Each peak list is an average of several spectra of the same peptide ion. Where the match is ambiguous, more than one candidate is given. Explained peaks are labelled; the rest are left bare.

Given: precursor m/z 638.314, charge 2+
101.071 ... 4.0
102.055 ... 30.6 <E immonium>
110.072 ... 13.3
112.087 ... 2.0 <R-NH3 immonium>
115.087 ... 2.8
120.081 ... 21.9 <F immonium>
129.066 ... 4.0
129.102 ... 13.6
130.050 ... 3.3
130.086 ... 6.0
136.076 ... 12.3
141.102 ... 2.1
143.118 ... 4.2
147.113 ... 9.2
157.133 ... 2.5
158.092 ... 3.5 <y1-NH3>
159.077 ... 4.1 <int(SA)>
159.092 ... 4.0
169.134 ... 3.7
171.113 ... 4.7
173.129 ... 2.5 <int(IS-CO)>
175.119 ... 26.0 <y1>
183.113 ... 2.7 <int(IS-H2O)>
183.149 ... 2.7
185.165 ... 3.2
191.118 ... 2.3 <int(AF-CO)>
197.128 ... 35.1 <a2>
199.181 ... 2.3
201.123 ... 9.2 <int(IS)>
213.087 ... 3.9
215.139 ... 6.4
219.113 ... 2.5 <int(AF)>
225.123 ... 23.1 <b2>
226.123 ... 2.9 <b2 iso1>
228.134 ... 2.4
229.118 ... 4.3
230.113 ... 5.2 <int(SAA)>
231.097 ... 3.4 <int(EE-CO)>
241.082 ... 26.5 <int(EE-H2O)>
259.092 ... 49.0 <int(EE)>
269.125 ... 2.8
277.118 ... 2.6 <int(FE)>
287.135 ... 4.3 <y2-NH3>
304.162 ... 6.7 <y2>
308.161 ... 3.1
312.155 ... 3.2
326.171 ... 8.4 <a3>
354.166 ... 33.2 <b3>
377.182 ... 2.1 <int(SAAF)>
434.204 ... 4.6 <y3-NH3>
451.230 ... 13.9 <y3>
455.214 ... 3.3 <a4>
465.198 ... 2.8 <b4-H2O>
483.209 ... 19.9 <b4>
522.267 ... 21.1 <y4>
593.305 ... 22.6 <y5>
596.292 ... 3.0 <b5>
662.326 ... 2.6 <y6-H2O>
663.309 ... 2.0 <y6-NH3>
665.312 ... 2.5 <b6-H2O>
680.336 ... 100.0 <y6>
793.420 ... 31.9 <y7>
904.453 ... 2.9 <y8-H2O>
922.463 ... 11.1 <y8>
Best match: Q[-17.0265]IEEISAAFER
Chance of being right: 0.99
PTMs: cyclisation to pyroglutamate on Q1
Cleavages seen: 9 of 10
Protein match: Fructose-bisphosphate aldolase class 1 (fbaB, P0A991)
Stretches of unproven order: Q1-I2

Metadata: The biological source of the sample is Escherichia coli. Fragmented by HCD.